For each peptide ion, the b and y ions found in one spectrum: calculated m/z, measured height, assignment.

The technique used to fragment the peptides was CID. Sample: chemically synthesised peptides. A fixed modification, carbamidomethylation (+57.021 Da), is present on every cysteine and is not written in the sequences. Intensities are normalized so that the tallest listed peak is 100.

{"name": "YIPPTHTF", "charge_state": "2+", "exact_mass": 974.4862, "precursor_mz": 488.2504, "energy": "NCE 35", "ms2": {"166.086": [4, "y1"], "277.155": [33, "b2"], "350.177": [3, "y6^2"], "405.711": [7, "b7^2"], "406.719": [2, "y7^2"], "471.260": [3, "b4"], "699.346": [100, "y6"], "810.414": [6, "b7"]}}

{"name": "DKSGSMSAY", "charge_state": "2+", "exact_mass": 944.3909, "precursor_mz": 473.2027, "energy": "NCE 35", "ms2": {"182.081": [58, "y1"], "244.129": [12, "b2"], "253.118": [15, "y2"], "331.161": [6, "b3"], "340.150": [14, "y3"], "347.147": [1, "b7^2"], "382.666": [10, "b8^2"], "388.183": [7, "b4"], "415.689": [5, "y8^2"], "558.223": [8, "y5"], "606.255": [20, "b6"], "615.244": [16, "y6"], "693.287": [17, "b7"], "702.276": [39, "y7"], "764.324": [100, "b8"]}}

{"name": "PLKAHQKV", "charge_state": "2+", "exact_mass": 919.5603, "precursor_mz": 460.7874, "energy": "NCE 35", "ms2": {"211.144": [12, "b2"], "246.181": [8, "y2"], "338.200": [4, "b6^2"], "339.239": [7, "b3"], "355.719": [16, "y6^2"], "374.240": [7, "y3"], "402.248": [100, "b7^2"], "410.276": [8, "b4"], "412.261": [8, "y7^2"], "511.299": [8, "y4"], "547.335": [15, "b5"], "582.336": [19, "y5"], "675.394": [17, "b6"], "710.431": [34, "y6"], "823.515": [5, "y7"]}}

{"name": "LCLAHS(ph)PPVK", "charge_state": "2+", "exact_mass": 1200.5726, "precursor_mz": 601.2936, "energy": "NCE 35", "ms2": {"246.181": [3, "y2"], "274.122": [20, "b2"], "343.234": [6, "y3"], "372.676": [3, "y6^2"], "381.654": [2, "b6^2"], "387.206": [14, "b3"], "408.194": [3, "y7^2"], "430.180": [4, "b7^2"], "440.287": [100, "y4"], "458.243": [7, "b4"], "464.736": [22, "y8^2"], "478.707": [3, "b8^2"], "528.241": [1, "b9^2"], "544.752": [23, "y9^2"], "595.302": [11, "b5"], "607.285": [4, "y5"], "744.344": [22, "y6"], "762.300": [16, "b6"], "815.381": [23, "y7"], "859.353": [2, "b7"], "928.465": [29, "y8"], "1055.474": [10, "b9"]}}

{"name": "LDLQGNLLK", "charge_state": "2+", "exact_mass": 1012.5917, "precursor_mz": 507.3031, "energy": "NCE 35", "ms2": {"147.113": [4, "y1"], "229.118": [27, "b2"], "260.197": [11, "y2"], "342.202": [18, "b3"], "373.281": [6, "y3"], "393.248": [68, "y7^2"], "450.761": [2, "y8^2"], "470.261": [26, "b4"], "487.324": [6, "y4"], "527.282": [3, "b5"], "544.345": [100, "y5"], "641.325": [3, "b6"], "672.404": [56, "y6"], "754.409": [9, "b7"], "785.488": [80, "y7"], "867.493": [13, "b8"], "900.515": [17, "y8"]}}

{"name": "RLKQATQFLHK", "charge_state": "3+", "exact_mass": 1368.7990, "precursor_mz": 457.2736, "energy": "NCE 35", "ms2": {"147.113": [11, "y1"], "284.172": [5, "y2"], "299.195": [5, "b5^2"], "349.719": [11, "b6^2"], "387.219": [11, "y6^2"], "397.256": [11, "y3"], "398.287": [21, "b3"], "413.748": [11, "b7^2"], "526.346": [16, "b4"], "544.324": [21, "y4"], "612.354": [100, "b10^2"], "672.383": [11, "y5"], "773.430": [5, "y6"]}}